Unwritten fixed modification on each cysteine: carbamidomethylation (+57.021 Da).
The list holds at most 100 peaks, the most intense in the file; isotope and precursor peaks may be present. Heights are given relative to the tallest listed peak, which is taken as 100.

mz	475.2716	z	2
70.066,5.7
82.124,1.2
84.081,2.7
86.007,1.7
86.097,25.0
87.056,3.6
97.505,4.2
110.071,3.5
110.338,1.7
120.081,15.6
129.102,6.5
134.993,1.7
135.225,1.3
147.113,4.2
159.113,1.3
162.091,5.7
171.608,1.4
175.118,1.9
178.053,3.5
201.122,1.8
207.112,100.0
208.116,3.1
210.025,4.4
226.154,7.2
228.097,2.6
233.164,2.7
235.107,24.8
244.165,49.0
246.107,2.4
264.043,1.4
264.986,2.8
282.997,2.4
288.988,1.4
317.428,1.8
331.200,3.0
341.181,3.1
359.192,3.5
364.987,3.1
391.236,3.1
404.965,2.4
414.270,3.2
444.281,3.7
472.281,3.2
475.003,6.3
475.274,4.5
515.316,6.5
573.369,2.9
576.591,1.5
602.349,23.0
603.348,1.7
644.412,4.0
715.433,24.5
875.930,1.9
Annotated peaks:
y(1): 147.113
y(2): 244.165
y(4): 414.270
y(5): 515.316
y(6): 602.349
y(7): 715.433
b(2): 235.107
y(1)-H2O: 129.102
y(2)-H2O: 226.154
a(2): 207.112
parent++: 475.274
internal-LS: 201.122
internal-STG-H2O: 228.097
internal-STG: 246.107
internal-LSTG: 359.192
immonium P: 70.066
immonium K-NH3: 84.081
immonium L/I: 86.097
immonium F: 120.081
a(2) M+1: 208.116
y(6) M+1: 603.348
Likeliest peptide: SFLSTGLPK
Estimated confidence: confident, 99%
PTMs: none; Molecular formula: C44H72N10O13; Error: +0.6 ppm; Matched intensity: 78%; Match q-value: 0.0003; Measured neutral mass: 948.529 Da; Order taken from the database: S1-F2, G6-L7

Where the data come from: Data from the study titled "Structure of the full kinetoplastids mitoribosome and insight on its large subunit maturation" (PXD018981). The study covers Leishmania tarentolae and Trypanosoma cruzi cruzi. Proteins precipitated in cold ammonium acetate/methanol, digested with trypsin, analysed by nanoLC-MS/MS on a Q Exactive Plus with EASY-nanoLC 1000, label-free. Peptides were generated by digestion with trypsin.